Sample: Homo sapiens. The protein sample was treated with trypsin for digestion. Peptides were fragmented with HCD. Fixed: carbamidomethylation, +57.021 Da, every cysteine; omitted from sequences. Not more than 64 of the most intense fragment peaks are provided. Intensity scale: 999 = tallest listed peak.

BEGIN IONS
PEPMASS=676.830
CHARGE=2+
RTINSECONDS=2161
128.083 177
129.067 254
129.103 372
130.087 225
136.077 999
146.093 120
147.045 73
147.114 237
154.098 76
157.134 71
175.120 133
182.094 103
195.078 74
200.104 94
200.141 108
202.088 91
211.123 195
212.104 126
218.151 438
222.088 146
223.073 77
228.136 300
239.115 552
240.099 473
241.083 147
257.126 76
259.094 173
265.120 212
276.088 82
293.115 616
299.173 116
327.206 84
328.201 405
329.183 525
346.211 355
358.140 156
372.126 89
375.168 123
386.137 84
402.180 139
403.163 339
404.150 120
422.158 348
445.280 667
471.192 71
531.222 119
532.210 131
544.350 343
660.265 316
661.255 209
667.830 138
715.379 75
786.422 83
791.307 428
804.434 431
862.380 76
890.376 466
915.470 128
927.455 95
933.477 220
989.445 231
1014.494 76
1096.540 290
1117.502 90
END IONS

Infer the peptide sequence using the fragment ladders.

Precursor neutral mass is 1351.645 Da (m/z 676.830, charge state 2+).

The y series goes from the C-terminus, and its starting value is water plus a proton (19.018):
y1 147.114: +128.096 = K
y2 218.151: +71.037 = A
y3 346.211: +128.060 = Q
y4 445.280: +99.069 = V
y5 544.350: +99.070 = V
y7 804.434: +260.084 = a gap that may be E + M (this step gives no order)
y8 933.477: +129.043 = E
y9 1096.540: +163.063 = Y
From the end of the y ladder to the whole peptide (MH+): 256.11 = a gap consistent with Q + Q

Partial sequence: [256.11 Da]YE[260.084 Da]VVQAK.

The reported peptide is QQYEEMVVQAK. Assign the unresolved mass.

The gap of 256.11 is QQ, calculated 256.117.
The gap of 260.084 is EM, calculated 260.083.
The peptide's calculated mass is 1351.644 Da.

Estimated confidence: 0.99
Annotated peaks: 136.08 = Y immonium, 445.28 = y4+, 293.12 = internal YE, 239.12 = b2-H2O+, 329.18 = y3-NH3+, 240.10 = b2-NH3+, 890.38 = b7-H2O+, 218.15 = y2+, 804.43 = y7+, 791.31 = b6-H2O+, 328.20 = y3-H2O+, 129.10 = y1-H2O+, 346.21 = y3+, 422.16 = internal YEE, 544.35 = y5+, 403.16 = b3-NH3+, 660.27 = b5-H2O+, 228.14 = internal VQ, 1096.54 = y9+, 147.11 = y1+, 989.45 = b8-H2O+, 130.09 = y1-NH3+, 933.48 = y8+, 265.12 = internal YE-CO, 661.26 = b5-NH3+, 259.09 = internal EE, 241.08 = internal EE-H2O, 402.18 = b3-H2O+, 667.83 = p-H2O++, 532.21 = b4-NH3+, 915.47 = y8-H2O+, 404.15 = internal YEE-H2O, 531.22 = b4-H2O+, 299.17 = internal VQA, 200.14 = y2-H2O+, 200.10 = internal QA, 1117.50 = b9-H2O+, 327.21 = internal VVQ, 786.42 = y7-H2O+, 257.13 = b2+